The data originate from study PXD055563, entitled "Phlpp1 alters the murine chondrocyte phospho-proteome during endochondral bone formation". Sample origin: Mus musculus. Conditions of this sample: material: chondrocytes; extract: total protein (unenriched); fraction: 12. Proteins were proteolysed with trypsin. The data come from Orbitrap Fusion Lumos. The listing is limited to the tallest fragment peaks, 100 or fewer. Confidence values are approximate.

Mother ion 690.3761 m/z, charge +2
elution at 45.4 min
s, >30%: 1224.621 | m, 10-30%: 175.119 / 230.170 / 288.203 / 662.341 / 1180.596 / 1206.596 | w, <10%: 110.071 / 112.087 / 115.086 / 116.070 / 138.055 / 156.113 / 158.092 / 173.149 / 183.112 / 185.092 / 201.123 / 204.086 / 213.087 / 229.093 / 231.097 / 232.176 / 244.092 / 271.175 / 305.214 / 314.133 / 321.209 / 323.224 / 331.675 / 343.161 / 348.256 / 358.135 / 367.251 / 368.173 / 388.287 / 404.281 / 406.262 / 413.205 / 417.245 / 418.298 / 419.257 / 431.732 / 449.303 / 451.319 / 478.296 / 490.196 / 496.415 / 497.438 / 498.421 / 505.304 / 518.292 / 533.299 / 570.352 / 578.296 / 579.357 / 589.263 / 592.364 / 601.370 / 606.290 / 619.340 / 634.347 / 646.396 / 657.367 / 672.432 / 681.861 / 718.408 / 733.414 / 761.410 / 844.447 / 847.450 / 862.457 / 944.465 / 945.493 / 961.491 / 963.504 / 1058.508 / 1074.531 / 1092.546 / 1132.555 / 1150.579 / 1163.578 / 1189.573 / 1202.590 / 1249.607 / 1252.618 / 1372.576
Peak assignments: y1 (175.12), y2 (288.20), y3 (417.25), y4 (518.29), y5 (619.34), y6 (718.41), y7 (847.45), y8 (961.49), b1 (419.26), b2 (533.30), b3 (662.34), b4 (761.41), b5 (862.46), b6 (963.50), b7 (1092.55), y1-NH3 (158.09), y2-NH3 (271.18), y8-NH3 (944.47), b5-H2O (844.45), b6-H2O (945.49), b7-H2O (1074.53), a2 (505.30), a3 (634.35), a4 (733.41), precursor-NH3++ (681.86), internal NEV (343.16), imm(R-NH3) (112.09), whole tag (305.21)
Match: (tmtpro)-NNEVTTEIR (confidence 99%)
Modified residues: a TMTpro tag on the N-terminus | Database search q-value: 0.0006 | From protein: Collagen alpha-3(VI) chain (Col6a3, E9PWQ3) | Location: 2448-2456 | Taxon: Mus musculus | Observed mass: 1378.738 Da | Specificity: one end was not made by the enzyme | Stretches of unproven order: none